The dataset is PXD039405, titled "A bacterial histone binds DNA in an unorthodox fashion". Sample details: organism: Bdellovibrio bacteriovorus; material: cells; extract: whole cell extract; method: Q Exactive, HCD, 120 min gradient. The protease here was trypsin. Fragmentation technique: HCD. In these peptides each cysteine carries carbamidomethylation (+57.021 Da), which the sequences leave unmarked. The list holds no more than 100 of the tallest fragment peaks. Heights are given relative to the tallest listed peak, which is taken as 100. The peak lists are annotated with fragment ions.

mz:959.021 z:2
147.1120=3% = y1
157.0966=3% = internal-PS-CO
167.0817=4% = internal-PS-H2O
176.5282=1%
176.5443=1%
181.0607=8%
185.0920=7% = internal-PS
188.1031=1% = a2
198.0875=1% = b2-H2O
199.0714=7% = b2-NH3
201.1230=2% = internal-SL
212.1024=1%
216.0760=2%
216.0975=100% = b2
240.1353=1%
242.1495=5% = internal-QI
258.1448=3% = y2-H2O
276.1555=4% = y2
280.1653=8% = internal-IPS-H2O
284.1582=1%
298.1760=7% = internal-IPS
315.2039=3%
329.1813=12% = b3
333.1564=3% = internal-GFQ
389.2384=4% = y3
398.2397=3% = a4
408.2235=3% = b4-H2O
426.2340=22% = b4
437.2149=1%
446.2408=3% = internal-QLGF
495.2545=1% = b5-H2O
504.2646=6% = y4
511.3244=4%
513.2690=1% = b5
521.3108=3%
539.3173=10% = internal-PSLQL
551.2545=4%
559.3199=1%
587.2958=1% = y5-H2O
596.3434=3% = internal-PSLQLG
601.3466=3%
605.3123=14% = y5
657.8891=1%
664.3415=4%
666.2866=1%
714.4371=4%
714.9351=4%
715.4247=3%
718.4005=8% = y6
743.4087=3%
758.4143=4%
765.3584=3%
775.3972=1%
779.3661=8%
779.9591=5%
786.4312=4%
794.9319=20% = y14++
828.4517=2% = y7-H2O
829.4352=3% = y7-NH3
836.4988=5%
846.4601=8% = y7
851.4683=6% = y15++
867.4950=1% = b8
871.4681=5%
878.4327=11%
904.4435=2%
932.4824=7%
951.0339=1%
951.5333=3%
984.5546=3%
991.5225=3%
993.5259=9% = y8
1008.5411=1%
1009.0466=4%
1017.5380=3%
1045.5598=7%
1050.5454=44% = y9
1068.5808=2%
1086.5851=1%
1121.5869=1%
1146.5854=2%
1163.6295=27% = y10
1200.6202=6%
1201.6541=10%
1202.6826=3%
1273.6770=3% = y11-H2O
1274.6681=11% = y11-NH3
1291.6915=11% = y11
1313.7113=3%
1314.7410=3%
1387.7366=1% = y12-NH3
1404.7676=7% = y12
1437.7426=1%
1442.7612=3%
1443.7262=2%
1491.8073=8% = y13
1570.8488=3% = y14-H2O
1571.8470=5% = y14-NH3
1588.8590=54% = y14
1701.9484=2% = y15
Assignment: SQIPSLQLGFQITDLEK
ID confidence: 99%
Other candidates: none in contention
Chemical formula: C86H141N21O28
Matched intensity: 73%
Organism: Bdellovibrio bacteriovorus
Order taken from the database: S1-Q2